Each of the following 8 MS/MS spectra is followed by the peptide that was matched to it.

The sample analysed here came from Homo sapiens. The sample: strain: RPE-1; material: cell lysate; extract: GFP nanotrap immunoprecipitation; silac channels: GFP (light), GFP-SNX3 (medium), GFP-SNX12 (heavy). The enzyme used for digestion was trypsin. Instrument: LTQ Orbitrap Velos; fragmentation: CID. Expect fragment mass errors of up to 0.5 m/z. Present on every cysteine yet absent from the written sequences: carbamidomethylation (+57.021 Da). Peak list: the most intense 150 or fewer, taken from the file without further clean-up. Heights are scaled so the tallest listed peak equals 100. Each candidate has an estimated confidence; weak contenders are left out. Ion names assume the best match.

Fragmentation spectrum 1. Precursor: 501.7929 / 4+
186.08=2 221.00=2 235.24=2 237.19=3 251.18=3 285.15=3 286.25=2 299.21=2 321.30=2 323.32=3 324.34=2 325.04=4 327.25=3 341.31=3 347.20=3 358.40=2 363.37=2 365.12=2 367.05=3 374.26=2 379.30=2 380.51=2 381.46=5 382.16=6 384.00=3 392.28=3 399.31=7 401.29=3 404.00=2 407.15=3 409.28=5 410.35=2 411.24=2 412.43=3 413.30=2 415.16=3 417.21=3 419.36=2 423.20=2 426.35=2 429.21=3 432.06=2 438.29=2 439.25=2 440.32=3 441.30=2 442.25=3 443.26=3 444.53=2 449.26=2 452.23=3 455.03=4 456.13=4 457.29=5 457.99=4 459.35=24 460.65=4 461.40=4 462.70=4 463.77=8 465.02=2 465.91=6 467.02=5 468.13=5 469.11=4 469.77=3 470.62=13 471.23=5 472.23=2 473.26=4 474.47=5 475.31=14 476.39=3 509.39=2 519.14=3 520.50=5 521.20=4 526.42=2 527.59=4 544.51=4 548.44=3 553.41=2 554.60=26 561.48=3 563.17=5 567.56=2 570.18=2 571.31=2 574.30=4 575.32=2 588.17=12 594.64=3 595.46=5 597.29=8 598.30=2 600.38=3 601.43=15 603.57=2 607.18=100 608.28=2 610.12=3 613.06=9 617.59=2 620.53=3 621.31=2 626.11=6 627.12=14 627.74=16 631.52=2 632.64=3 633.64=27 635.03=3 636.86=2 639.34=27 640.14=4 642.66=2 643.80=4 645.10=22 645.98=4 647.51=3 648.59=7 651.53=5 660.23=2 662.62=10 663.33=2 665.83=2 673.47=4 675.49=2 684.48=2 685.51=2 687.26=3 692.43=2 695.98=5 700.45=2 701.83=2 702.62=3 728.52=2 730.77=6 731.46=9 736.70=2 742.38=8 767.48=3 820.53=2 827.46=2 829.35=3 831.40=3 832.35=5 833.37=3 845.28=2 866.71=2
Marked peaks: 186.08 (b(2)+); 459.35 (y(8)++); 554.60 (y(15)+++); 588.17 (y(16)+++); 597.29 (y(5)+); 598.30 (y(5)+ isotope); 607.18 (y(17)+++); 613.06 (y(11)++); 627.74 (b(13)-H2O++ or b(13)-NH3++); 645.10 (y(18)+++); 662.62 (y(12)++); 820.53 (y(7)+)
Peptide: ANGTTVHVGIHPSK[Label:13C(6)15N(2)]VVITR[Label:13C(6)15N(4)]
Estimated probability: 0.99

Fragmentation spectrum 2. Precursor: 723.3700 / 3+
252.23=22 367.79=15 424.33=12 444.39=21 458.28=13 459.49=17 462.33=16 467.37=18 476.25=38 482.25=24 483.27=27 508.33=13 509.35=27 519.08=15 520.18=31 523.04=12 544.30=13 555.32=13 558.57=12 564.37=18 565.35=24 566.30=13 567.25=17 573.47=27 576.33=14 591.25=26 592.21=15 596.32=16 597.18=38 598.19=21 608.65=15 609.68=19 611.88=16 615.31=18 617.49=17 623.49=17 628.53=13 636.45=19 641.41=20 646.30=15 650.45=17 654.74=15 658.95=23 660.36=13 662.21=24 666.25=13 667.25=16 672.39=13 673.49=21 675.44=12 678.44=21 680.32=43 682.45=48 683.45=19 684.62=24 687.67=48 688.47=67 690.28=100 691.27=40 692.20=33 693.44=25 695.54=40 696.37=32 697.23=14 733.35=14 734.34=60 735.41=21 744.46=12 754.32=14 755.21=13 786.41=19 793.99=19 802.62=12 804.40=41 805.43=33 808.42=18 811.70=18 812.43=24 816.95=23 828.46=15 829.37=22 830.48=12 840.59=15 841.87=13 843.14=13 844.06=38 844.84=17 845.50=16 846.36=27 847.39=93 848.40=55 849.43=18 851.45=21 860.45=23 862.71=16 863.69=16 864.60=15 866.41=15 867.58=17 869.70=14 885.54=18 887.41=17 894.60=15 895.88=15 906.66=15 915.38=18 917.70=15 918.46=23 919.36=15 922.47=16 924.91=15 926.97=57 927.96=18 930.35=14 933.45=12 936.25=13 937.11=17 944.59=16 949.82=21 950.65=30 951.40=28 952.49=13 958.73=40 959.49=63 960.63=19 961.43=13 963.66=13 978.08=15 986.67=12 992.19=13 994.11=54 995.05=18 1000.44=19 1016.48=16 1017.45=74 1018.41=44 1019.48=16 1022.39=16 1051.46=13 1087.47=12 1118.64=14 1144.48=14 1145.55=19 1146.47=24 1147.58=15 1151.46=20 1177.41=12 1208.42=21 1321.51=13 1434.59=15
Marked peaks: 476.25 (b(8)++); 482.25 (y(4)+); 509.35 (y(9)++); 520.18 (b(4)+); 576.33 (b(10)++); 591.25 (b(5)+); 597.18 (y(5)+); 680.32 (y(18)+++); 690.28 (b(6)+); 691.27 (b(6)+ isotope); 734.34 (y(6)+); 735.41 (y(6)+ isotope); 786.41 (b(14)++ or b(7)-H2O+); 804.40 (b(7)+); 829.37 (y(7)-H2O+); 830.48 (y(7)-H2O+ isotope); 844.06 (b(15)++); 847.39 (y(7)+); 848.40 (y(7)+ isotope); 894.60 (b(16)++); 951.40 (b(8)+); 952.49 (b(8)+ isotope); 958.73 (b(17)++); 1017.45 (y(9)+); 1018.41 (y(9)+ isotope); 1022.39 (b(9)+); 1146.47 (y(10)+); 1147.58 (y(10)+ isotope); 1151.46 (b(10)+); 1208.42 (b(11)+); 1321.51 (b(12)+); 1434.59 (b(13)+)
Peptide: ER[Label:13C(6)]VEAVNM[Oxidation]AEGIIHDTETK[Label:2H(4)]
Estimated probability: 0.99

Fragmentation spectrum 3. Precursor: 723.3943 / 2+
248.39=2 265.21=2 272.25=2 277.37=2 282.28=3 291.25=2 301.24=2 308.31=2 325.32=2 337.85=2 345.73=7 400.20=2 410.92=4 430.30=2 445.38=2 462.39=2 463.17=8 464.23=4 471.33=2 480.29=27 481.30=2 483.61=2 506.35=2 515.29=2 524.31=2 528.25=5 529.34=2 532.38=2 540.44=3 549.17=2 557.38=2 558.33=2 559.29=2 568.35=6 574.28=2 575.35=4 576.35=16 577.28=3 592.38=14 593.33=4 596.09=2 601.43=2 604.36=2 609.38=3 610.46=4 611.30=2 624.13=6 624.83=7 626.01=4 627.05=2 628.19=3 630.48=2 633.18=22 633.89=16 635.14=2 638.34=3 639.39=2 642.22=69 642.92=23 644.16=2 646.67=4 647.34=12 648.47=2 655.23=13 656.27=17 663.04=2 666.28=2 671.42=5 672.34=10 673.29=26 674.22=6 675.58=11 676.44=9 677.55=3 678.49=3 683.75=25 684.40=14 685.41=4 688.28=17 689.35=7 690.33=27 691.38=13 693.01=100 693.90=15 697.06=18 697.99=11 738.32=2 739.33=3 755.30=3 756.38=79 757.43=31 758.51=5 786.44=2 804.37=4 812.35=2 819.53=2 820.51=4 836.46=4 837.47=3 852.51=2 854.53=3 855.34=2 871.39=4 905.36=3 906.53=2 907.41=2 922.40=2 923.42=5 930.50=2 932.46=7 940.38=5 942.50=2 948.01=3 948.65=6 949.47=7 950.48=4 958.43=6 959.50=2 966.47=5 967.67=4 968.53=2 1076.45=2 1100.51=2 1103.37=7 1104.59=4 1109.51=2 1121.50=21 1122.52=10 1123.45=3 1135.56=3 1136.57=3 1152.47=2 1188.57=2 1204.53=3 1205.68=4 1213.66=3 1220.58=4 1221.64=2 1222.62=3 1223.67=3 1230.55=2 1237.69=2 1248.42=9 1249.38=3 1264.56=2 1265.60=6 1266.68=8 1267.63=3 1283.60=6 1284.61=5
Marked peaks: 308.31 (b(2)-NH3+); 325.32 (b(2)+); 463.17 (y(3)-NH3+); 471.33 (b(3)-NH3+); 480.29 (y(3)+); 481.30 (y(3)+ isotope); 558.33 (b(4)-NH3+); 575.35 (b(4)+); 592.38 (y(4)-NH3+); 593.33 (y(4)-NH3+ isotope); 609.38 (y(4)+); 642.22 (y(9)++); 672.34 (b(5)-H2O+); 673.29 (b(5)-NH3+); 674.22 (b(5)-NH3+ isotope); 690.33 (b(5)+); 691.38 (b(5)+ isotope); 756.38 (y(5)+); 757.43 (y(5)+ isotope); 871.39 (y(6)+); 949.47 (b(7)-NH3+); 950.48 (b(7)-NH3+ isotope); 958.43 (y(7)+); 959.50 (y(7)+ isotope); 966.47 (b(7)+); 1121.50 (y(8)+); 1122.52 (y(8)+ isotope); 1135.56 (b(8)-NH3+); 1136.57 (b(8)-NH3+ isotope); 1152.47 (b(8)+); 1266.68 (y(9)-NH3+); 1267.63 (y(9)-NH3+ isotope); 1283.60 (y(9)+); 1284.61 (y(9)+ isotope)
Peptide: R[Label:13C(6)]R[Label:13C(6)]YSDFEWLR[Label:13C(6)]
Estimated probability: 0.99

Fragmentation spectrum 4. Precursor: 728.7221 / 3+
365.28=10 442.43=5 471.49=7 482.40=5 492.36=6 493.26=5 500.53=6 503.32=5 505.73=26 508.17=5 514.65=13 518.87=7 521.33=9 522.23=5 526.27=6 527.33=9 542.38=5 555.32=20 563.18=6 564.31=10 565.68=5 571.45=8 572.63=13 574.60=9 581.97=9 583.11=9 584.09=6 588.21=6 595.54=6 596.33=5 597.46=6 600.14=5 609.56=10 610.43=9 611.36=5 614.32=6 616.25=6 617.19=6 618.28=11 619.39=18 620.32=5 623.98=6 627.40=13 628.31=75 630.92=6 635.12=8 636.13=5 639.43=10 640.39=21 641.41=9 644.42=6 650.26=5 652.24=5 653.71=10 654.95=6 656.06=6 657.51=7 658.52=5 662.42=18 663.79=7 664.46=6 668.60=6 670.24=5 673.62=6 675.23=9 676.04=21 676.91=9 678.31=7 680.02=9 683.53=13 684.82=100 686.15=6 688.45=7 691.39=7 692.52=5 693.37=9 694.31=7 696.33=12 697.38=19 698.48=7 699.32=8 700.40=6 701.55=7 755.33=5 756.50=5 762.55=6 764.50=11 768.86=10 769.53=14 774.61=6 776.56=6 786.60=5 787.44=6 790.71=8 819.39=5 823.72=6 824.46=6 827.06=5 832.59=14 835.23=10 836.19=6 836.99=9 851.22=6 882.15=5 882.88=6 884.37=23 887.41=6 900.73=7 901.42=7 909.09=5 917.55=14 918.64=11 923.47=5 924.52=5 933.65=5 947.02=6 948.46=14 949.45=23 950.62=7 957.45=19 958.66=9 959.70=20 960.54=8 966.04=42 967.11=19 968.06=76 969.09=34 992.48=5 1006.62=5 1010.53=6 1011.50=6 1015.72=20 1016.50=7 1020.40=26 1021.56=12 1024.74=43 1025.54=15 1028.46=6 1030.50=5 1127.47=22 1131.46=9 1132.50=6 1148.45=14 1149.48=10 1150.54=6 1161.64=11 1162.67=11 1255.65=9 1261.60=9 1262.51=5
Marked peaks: 521.33 (b(5)+); 583.11 (b(10)++); 618.28 (b(11)++); 639.43 (b(6)-H2O+); 657.51 (b(6)+); 675.23 (y(5)+); 764.50 (y(12)++); 832.59 (y(13)++); 835.23 (y(6)+); 836.19 (y(6)+ isotope); 836.99 (b(14)++); 917.55 (y(15)++); 923.47 (b(8)+); 949.45 (y(7)+); 950.62 (y(7)+ isotope); 966.04 (b(16)++); 968.06 (y(16)++); 1015.72 (b(17)++ or y(17)-H2O++); 1020.40 (y(8)+); 1021.56 (y(8)+ isotope); 1024.74 (y(17)++); 1148.45 (y(9)+); 1149.48 (y(9)+ isotope); 1261.60 (y(10)+); 1262.51 (y(10)+ isotope)
Peptide: K[Label:13C(6)15N(2)]LTGIK[Label:13C(6)15N(2)]HELQANCYEEVK[Label:13C(6)15N(2)]
Estimated probability: 0.99

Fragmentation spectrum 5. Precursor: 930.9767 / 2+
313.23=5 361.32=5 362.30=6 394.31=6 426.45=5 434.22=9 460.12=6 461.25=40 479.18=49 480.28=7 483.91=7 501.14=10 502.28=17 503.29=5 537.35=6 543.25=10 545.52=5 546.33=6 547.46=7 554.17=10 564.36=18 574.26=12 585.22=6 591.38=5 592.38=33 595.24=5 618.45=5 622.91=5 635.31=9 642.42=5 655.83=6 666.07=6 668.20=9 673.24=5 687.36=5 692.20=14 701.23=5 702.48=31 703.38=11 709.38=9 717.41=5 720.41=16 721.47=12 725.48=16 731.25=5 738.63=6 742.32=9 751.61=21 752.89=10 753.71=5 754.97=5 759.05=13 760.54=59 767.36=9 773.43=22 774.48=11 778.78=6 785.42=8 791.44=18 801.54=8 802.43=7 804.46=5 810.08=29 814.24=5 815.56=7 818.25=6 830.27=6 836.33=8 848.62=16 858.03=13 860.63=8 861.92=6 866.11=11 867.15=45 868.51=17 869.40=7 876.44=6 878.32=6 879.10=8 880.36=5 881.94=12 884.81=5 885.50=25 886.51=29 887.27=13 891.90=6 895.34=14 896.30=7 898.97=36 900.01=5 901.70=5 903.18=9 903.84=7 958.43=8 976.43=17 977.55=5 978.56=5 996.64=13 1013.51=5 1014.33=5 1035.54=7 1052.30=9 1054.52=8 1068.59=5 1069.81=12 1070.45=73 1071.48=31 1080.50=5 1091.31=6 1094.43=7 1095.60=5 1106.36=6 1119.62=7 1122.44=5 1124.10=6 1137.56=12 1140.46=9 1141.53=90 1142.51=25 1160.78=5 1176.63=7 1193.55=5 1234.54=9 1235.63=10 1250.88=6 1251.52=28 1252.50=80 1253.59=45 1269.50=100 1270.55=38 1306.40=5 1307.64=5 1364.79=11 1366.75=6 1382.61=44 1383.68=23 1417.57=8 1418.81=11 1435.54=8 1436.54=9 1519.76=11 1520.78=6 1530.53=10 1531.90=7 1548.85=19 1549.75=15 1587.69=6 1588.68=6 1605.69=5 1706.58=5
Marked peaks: 313.23 (y(3)+); 426.45 (y(4)+); 461.25 (b(4)-H2O+); 479.18 (b(4)+); 480.28 (b(4)+ isotope); 537.35 (y(5)-NH3+); 554.17 (y(5)+); 564.36 (a(5)+); 574.26 (b(5)-H2O+); 592.38 (b(5)+); 635.31 (y(12)++); 668.20 (y(6)+); 692.20 (y(13)++ or a(6)+); 702.48 (b(6)-H2O+); 720.41 (b(6)+); 725.48 (y(7)+); 760.54 (y(14)++); 773.43 (b(7)-H2O+); 791.44 (b(7)+); 810.08 (y(15)++); 848.62 (b(8)+); 885.50 (y(8)+); 958.43 (b(9)-H2O+); 976.43 (b(9)+); 977.55 (b(9)+ isotope); 1013.51 (y(9)+); 1070.45 (y(10)+); 1071.48 (y(10)+ isotope); 1119.62 (b(10)-NH3+); 1141.53 (y(11)+); 1142.51 (y(11)+ isotope); 1176.63 (b(11)-NH3+); 1193.55 (b(11)+); 1251.52 (y(12)-H2O+); 1269.50 (y(12)+); 1270.55 (y(12)+ isotope); 1382.61 (y(13)+); 1383.68 (y(13)+ isotope); 1417.57 (b(13)-H2O+); 1435.54 (b(13)+); 1519.76 (y(14)+); 1548.85 (b(14)+); 1549.75 (b(14)+ isotope); 1587.69 (b(15)-H2O+); 1605.69 (b(15)+)
Peptide: EIVHIQAGQCGNQIGTK[Label:13C(6)15N(2)]
Estimated probability: 0.99

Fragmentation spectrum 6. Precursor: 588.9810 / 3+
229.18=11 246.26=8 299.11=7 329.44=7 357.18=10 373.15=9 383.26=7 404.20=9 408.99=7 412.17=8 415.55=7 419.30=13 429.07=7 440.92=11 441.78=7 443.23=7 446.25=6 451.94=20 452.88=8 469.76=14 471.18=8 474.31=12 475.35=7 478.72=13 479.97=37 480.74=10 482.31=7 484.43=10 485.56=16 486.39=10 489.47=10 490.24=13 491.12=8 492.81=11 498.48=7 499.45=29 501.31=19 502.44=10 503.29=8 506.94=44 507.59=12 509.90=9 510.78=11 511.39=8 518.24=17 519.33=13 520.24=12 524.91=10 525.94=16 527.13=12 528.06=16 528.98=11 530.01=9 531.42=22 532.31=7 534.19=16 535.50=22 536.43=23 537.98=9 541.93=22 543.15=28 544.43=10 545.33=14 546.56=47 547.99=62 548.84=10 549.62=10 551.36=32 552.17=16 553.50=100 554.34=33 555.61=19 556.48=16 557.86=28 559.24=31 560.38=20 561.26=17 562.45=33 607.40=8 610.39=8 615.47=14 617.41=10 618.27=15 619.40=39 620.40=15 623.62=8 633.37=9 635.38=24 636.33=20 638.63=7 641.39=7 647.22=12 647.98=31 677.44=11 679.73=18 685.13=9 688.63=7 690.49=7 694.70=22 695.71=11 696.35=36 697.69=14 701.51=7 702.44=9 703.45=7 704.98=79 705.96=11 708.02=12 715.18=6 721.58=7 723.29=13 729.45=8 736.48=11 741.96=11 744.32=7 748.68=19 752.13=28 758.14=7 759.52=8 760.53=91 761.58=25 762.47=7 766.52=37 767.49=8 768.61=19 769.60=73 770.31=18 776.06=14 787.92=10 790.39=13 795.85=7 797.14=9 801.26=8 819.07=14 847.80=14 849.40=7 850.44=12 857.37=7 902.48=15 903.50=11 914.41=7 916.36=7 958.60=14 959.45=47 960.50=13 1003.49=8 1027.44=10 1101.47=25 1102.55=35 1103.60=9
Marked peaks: 357.18 (b(4)+); 419.30 (y(3)+); 471.18 (b(5)+); 518.24 (y(4)+); 546.56 (y(14)+++); 551.36 (y(9)++); 619.40 (y(5)+); 620.40 (y(5)+ isotope); 647.98 (y(11)++); 704.98 (y(12)++); 766.52 (y(6)+); 767.49 (y(6)+ isotope); 769.60 (y(13)++); 819.07 (y(14)++); 847.80 (y(15)++)
Peptide: AGVENGK[Label:13C(6)15N(2)]PTHFTVYTK[Label:13C(6)15N(2)]
Estimated probability: 0.99

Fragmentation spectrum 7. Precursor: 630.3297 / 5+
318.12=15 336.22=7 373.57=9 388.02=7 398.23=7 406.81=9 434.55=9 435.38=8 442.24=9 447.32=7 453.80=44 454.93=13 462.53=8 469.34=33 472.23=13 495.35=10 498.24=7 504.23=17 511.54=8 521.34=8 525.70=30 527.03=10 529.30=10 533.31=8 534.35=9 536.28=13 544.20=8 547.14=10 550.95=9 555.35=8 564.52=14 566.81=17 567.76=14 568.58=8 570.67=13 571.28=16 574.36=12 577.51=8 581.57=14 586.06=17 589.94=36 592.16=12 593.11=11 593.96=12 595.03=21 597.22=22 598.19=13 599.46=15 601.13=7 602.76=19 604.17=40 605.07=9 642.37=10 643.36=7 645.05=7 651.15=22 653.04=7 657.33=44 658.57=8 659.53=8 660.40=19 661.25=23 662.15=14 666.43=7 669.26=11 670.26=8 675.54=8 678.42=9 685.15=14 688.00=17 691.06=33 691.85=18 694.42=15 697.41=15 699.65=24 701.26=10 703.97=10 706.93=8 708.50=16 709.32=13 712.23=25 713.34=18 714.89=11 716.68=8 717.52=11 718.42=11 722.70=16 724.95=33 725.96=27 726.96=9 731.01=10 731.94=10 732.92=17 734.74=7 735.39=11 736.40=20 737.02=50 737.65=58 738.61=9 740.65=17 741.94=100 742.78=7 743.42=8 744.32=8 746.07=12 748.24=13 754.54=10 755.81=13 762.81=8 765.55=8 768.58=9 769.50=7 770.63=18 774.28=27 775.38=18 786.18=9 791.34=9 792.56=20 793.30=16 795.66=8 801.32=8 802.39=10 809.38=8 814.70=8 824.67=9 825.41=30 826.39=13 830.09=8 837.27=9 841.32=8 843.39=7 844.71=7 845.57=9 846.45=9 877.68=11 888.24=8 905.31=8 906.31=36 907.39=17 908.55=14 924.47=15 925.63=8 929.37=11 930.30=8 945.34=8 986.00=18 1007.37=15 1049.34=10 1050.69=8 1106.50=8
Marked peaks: 453.80 (y(8)++); 469.34 (b(8)++); 544.20 (y(4)+); 657.33 (y(18)+++); 661.25 (b(6)+); 724.95 (y(13)++); 737.65 (y(20)+++); 774.28 (b(7)+); 809.38 (y(7)+); 888.24 (y(8)-H2O+); 906.31 (y(8)+); 907.39 (y(8)+ isotope); 1007.37 (y(9)+); 1106.50 (y(10)+)
Peptide: ALSDHHIYLEGTLLK[Label:13C(6)15N(2)]PNMVTPGHACTQK[Label:13C(6)15N(2)]
Estimated probability: 0.85
Runners-up: something unlisted - 0.15

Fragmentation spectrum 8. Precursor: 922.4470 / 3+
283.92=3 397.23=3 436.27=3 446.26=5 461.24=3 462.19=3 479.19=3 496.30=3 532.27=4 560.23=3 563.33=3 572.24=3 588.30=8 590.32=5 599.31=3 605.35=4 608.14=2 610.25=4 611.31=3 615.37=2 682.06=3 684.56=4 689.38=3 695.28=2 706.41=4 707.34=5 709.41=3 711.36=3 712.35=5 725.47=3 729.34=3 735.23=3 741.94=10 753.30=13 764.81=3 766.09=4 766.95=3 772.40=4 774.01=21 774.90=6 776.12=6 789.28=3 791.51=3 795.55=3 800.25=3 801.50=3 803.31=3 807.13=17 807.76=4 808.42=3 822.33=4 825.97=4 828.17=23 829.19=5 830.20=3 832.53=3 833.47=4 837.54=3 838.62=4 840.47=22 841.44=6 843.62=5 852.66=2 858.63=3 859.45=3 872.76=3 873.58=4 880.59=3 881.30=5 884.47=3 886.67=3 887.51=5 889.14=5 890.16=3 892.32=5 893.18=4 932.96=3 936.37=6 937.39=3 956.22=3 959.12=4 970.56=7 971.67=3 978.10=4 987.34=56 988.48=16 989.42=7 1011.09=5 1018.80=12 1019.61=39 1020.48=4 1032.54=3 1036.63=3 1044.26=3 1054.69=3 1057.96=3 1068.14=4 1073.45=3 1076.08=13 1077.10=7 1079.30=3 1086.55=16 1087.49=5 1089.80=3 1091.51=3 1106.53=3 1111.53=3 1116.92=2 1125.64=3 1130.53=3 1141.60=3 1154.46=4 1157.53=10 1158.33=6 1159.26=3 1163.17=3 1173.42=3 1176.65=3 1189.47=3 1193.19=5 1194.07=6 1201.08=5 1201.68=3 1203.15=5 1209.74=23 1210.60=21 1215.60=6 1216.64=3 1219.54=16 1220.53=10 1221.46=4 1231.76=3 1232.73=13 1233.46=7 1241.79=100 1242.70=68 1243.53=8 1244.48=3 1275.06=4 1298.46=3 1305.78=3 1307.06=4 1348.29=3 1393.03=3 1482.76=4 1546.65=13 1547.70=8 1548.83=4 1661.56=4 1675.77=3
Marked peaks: 590.32 (y(5)+); 615.37 (b(5)+); 729.34 (b(6)+); 753.30 (y(6)+); 774.01 (y(13)++); 828.17 (y(21)+++); 840.47 (y(7)+ or b(14)++); 987.34 (y(8)+); 988.48 (y(8)+ isotope); 1018.80 (y(17)++); 1076.08 (y(18)++); 1086.55 (y(9)+); 1087.49 (y(9)+ isotope); 1215.60 (y(10)+); 1216.64 (y(10)+ isotope); 1219.54 (b(10)+); 1220.53 (b(10)+ isotope); 1232.73 (y(21)-H2O++); 1241.79 (y(21)++); 1546.65 (y(13)+); 1547.70 (y(13)+ isotope); 1675.77 (y(14)+)
Peptide: FK[Label:13C(6)15N(2)]PAYNPYTEPSM[Oxidation]EVFSYHQGLK[Label:13C(6)15N(2)]
Estimated probability: 0.99